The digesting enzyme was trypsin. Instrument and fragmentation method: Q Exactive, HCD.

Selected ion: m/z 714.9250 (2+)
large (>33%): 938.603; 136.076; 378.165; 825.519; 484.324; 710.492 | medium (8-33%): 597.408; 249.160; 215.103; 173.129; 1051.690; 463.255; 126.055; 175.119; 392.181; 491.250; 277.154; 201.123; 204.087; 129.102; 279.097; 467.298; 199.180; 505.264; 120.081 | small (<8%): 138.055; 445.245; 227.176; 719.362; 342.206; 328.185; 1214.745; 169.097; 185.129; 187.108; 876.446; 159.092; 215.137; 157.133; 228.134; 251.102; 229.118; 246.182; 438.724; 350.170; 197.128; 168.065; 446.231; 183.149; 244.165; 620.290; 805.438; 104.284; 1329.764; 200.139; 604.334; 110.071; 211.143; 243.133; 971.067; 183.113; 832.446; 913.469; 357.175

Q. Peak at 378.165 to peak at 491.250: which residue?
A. With a residue mass of 113.084, leucine or isoleucine (L/I) matches the gap of 113.085.

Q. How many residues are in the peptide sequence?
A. The peptide is 12 residues long.

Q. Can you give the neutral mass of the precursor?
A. 1427.835 Da, i.e. (m/z − 1.00728) × 2.

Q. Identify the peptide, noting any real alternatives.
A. {"VDYILDIIPIVR": "99%"}

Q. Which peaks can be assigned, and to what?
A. 136.076: Imm-Y | 175.119: y1 | 183.149: int(IP-CO) | 187.108: a2 | 199.180: int(IL-CO) | 201.123: int(LD-CO) | 211.143: int(IP) | 215.103: b2 | 227.176: int(IL) | 229.118: int(LD) | 249.160: int(YI-CO) | 251.102: int(DY-CO) | 277.154: int(YI) | 279.097: int(DY) | 350.170: a3 | 378.165: b3 | 392.181: int(DYI) | 463.255: a4 | 467.298: y4-NH3 | 484.324: y4 | 491.250: b4 | 505.264: int(DYIL) | 597.408: y5 | 604.334: b5 | 710.492: y6 | 719.362: b6 | 825.519: y7 | 832.446: b7 | 938.603: y8 | 1051.690: y9 | 1214.745: y10

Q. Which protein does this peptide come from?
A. Uncharacterized protein (PSYICH_LOCUS8387, A0A9P0D1C8), residues 1770 to 1781.

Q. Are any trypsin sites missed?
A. No site was missed.

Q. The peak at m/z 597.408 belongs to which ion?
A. The ion observed at m/z 597.408 is y5. It represents the last 5 residues (IPIVR), charge 1+.

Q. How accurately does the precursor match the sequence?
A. By calculation the m/z is 714.9267, which means an error of -2.3 ppm.